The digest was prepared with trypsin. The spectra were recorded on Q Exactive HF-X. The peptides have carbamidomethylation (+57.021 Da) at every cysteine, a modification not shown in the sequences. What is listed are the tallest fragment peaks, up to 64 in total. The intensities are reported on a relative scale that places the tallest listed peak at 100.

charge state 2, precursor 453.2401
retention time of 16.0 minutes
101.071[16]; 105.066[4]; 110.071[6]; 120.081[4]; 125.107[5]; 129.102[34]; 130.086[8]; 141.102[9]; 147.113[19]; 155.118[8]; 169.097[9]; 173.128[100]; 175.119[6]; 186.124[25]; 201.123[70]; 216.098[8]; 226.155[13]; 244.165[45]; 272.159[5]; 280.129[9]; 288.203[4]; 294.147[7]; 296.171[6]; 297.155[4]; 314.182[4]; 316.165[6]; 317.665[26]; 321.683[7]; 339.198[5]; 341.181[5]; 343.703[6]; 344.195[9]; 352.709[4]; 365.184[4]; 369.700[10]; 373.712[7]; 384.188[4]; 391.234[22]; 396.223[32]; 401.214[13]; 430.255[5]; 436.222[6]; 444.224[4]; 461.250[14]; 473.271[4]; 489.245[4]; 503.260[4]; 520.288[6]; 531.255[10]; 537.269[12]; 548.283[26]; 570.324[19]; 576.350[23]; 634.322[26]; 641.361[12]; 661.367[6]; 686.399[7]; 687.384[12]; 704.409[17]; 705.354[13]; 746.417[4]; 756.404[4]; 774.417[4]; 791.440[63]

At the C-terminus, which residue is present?
K (lysine).

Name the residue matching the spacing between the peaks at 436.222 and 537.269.
The gap equals 101.047 and corresponds to threonine (T), which has a residue mass of 101.048.

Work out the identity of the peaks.
173.128,a2+
201.123,b2+
244.165,a3+
129.102,y1-H2O+
317.665,y6++
634.322,y6+
570.324,y6-CH4SO+
147.113,y1+
705.354,y7+
401.214,y8-NH3++
641.361,y7-CH4SO+
537.269,y5+
130.086,y1-NH3+
294.147,y2+
436.222,y4+
272.159,b3+
341.181,internal APTA
365.184,y3+
473.271,y5-CH4SO+

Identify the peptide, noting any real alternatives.
SLAPTAAM(ox)K (secure, 99%)

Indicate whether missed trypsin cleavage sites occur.
None were missed.

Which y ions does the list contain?
y1, y2, y3, y4, y5, y6 and y7.

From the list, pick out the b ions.
b2 and b3.

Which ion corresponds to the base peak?
Identity of m/z 173.128: a2+ - the first 2 residues (SL), charge 1+, minus CO.